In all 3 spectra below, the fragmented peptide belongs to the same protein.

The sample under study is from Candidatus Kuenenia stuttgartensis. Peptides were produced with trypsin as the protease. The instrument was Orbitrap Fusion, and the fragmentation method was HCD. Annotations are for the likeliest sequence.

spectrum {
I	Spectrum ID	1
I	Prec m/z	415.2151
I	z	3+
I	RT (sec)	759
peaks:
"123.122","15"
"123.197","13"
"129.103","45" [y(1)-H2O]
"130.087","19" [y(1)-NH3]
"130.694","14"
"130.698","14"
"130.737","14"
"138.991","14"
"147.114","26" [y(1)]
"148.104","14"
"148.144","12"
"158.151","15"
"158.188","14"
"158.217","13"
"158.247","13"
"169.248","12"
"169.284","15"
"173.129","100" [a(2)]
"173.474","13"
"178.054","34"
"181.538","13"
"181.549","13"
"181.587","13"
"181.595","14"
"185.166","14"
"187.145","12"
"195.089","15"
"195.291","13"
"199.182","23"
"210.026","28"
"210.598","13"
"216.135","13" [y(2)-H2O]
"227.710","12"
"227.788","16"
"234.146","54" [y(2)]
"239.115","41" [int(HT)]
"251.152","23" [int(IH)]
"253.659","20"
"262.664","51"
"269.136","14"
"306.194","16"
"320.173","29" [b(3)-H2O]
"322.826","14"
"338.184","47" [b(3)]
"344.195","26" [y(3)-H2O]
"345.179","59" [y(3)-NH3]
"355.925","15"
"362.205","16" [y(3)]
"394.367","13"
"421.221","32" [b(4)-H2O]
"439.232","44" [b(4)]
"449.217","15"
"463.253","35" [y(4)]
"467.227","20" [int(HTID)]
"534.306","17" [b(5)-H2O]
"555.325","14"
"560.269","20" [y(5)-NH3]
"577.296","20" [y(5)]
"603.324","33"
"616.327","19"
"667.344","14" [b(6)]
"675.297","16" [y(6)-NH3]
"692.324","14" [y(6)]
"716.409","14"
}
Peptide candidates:
1. SIHTIDNTQSK [99%]

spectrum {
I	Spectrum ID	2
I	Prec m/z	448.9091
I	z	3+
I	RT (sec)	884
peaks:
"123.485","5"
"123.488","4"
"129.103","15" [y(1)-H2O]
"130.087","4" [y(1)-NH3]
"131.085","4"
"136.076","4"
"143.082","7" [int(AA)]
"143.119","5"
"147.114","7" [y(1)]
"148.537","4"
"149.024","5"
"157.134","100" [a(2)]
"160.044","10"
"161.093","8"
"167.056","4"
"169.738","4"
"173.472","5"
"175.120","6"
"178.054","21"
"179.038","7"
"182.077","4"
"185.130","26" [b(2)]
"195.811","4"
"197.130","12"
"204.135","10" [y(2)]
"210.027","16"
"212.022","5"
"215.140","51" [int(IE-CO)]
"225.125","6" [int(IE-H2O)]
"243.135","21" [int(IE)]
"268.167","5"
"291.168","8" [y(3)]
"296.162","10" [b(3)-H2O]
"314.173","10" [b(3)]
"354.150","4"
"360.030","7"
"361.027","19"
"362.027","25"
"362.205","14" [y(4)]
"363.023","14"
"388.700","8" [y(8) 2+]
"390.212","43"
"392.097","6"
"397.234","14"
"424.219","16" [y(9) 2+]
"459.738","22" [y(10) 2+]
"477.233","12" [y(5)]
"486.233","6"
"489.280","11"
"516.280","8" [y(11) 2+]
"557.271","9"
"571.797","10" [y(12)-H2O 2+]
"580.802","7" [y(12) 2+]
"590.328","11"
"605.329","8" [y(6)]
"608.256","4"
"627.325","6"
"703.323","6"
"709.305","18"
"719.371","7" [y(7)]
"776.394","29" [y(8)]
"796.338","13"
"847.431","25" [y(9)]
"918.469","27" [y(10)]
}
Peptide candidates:
1. AIELAAGNKDASGK [99%]

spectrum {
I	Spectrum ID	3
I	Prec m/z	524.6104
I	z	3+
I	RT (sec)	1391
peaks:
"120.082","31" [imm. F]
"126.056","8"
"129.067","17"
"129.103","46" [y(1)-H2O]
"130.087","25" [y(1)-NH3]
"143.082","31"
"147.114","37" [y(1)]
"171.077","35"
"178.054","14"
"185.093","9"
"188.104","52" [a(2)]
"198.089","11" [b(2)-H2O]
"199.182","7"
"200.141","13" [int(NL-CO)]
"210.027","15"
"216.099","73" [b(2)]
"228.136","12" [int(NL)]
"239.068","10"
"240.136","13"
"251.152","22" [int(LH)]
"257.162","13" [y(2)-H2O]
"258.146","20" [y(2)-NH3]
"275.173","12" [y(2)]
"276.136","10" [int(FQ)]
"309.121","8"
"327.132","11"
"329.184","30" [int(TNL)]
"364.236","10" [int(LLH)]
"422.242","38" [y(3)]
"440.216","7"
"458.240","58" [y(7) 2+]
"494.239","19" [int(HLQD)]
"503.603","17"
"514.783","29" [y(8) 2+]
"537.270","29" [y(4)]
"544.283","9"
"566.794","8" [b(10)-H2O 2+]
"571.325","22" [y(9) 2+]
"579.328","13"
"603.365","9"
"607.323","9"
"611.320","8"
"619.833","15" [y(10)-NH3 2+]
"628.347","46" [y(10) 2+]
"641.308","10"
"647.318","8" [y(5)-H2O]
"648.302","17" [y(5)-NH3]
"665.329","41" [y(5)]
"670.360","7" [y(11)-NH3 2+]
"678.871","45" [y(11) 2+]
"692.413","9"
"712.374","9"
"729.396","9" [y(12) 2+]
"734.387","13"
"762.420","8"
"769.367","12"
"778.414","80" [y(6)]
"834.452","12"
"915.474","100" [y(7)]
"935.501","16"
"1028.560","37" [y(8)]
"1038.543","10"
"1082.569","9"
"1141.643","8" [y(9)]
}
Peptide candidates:
1. NTTNLLHLQDFQK [99%]

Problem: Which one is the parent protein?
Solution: Putative dTDP-glucose 4,6-dehydratase (spcE, Q1Q652, Kuenenia stuttgartiensis).

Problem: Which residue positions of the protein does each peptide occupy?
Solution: NTTNLLHLQDFQK (50-62), AIELAAGNKDASGK (235-248), SIHTIDNTQSK (283-293).

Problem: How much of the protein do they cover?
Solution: Sequence coverage is 12% (38 of 316 residues).